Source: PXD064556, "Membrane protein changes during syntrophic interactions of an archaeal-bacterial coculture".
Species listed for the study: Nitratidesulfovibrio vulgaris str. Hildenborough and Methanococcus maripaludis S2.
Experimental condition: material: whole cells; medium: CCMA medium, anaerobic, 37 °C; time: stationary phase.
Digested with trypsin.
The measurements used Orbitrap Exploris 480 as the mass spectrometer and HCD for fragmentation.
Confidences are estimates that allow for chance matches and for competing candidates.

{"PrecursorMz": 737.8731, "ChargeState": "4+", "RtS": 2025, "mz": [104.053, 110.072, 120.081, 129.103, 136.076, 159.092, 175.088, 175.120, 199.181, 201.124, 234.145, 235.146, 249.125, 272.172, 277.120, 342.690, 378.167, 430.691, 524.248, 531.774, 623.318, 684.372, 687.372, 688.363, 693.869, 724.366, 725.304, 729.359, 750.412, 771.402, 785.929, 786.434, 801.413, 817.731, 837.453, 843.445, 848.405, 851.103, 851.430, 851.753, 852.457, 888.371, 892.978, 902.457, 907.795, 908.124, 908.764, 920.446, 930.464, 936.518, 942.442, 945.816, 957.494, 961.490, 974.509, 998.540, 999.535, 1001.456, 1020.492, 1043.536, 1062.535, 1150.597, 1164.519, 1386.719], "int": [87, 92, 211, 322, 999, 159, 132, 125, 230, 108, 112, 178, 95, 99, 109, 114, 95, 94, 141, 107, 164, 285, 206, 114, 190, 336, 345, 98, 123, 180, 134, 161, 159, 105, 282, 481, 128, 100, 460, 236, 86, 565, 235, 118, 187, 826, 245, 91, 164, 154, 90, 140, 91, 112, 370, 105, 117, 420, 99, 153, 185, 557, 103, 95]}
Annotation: 234.145 y2 +SK, 687.372 y6, 801.413 y7 +N, 930.464 y8 +E, 1043.536 y9 +I, 1386.719 y12 +SQK, 693.869 y12^2+, 750.412 y13^2+ +I, 785.929 y14^2+ +A, 843.445 y15^2+ +D, 892.978 y16^2+ +V, 974.509 y17^2+ +Y, 725.304 b7, 888.371 b8 +Y, 1001.456 b9 +I, 1164.519 b10 +Y, 129.103 y1-18, 378.167 internal YVD, 104.053 M immonium, 110.072 H immonium, 136.076 Y immonium, 786.434 y14^2+ isotope
Assignment: MHGLGNDYIYVDAISQKIENPNEISK (prob. 99%)
Theoretical neutral mass: 2947.4386 Da; Matched intensity: 42%; Bonds covered: 13 of 25; Organism: Methanococcus maripaludis; Observed mass: 2947.463 Da